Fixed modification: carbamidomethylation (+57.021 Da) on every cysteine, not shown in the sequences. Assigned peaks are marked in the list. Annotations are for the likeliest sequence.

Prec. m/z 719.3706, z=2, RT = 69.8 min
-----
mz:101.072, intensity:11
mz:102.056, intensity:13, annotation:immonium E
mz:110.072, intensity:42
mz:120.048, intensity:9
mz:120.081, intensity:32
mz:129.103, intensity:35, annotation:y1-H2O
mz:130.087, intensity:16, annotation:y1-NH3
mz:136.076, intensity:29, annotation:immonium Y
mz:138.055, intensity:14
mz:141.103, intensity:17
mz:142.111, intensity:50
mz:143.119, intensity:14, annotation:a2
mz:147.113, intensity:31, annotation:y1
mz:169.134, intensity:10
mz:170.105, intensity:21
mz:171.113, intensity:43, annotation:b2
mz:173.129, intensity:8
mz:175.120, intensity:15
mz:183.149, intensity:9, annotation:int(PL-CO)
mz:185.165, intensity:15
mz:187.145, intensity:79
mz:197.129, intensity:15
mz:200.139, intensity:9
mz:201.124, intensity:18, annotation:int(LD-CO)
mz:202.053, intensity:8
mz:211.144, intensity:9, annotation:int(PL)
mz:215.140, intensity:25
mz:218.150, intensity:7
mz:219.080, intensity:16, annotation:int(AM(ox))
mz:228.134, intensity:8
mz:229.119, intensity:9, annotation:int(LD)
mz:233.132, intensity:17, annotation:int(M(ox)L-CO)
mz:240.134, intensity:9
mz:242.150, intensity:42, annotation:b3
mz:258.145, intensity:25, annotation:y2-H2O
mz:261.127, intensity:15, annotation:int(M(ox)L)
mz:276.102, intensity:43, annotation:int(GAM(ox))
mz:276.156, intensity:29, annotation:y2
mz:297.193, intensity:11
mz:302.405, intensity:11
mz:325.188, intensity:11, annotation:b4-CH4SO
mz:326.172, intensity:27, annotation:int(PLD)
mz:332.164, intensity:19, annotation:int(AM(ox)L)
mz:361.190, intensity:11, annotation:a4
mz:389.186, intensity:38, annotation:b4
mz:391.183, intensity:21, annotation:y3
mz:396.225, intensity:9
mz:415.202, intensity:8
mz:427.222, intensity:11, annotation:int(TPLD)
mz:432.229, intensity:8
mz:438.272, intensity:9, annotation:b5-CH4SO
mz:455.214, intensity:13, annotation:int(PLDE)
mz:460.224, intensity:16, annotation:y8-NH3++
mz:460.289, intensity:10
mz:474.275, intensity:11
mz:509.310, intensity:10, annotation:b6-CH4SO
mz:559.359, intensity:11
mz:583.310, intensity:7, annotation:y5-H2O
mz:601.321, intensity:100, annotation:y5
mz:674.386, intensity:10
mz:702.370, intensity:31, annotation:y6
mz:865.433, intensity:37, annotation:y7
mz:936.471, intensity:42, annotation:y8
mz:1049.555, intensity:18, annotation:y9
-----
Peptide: IGAM(ox)LAYTPLDEK, probability 99%
Precursor mass error: +3.1 ppm
Explained intensity: 63%

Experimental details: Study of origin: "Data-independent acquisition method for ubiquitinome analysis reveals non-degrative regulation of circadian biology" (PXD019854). Organism(s): Homo sapiens. Conditions of this sample: strain: U2OS; material: cells; treatment: MG132 (proteasome inhibitor); dose: 10 µM; time: 4 h; medium: DMEM with 10% fetal bovine serum; extract: diGly (K-ε-GG) antibody enrichment; fraction: pool P1. Digestion was done with trypsin. Tandem mass spectra were obtained on Q Exactive by means of HCD fragmentation.